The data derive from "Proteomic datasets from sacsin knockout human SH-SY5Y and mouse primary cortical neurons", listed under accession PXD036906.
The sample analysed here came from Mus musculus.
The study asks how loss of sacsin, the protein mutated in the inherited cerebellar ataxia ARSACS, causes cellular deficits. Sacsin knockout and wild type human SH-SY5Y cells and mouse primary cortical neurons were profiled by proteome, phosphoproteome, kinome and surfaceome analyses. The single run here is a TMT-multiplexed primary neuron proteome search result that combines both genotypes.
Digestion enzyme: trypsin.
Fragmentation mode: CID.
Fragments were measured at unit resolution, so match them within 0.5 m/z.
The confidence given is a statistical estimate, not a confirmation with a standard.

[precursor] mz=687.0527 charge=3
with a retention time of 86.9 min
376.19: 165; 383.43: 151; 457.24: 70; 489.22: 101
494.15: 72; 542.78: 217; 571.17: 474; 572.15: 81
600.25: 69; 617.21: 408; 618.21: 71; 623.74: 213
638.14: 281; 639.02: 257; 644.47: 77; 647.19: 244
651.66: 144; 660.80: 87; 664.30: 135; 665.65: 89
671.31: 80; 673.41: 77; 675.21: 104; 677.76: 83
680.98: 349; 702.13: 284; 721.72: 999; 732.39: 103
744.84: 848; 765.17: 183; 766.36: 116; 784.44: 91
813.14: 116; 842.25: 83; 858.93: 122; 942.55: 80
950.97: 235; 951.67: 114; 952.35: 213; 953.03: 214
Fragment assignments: 376.19 is y1, 489.22 is y2, 617.21 is y3, 732.39 is y4, 623.74 is y8 2+, 744.84 is y10 2+, 858.93 is y12 2+, 571.17 is b3, 813.14 is b5, 542.78 is b7 2+, 664.30 is b9 2+, 721.72 is b10 2+, 842.25 is b12 2+, 680.98 is prec-H2O 3+, 572.15 is b3 isotope, 618.21 is y3 isotope
Suggested sequence: (tmt)-LIDIERDNEDQLK(tmt) (0.99)
Chemical formula: C83[13C]8H153N21[15N]2O30
Matched intensity: 57%
Backbone bonds with an ion: 8 of 12
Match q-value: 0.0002
Protein: Kinase suppressor of Ras 2 (Ksr2, Q3UVC0)
Position in protein: 694-706
Measured neutral mass: 2058.136 Da
Order not shown by the fragments: I2-D3, I4-E5, R6-D7, N8-E9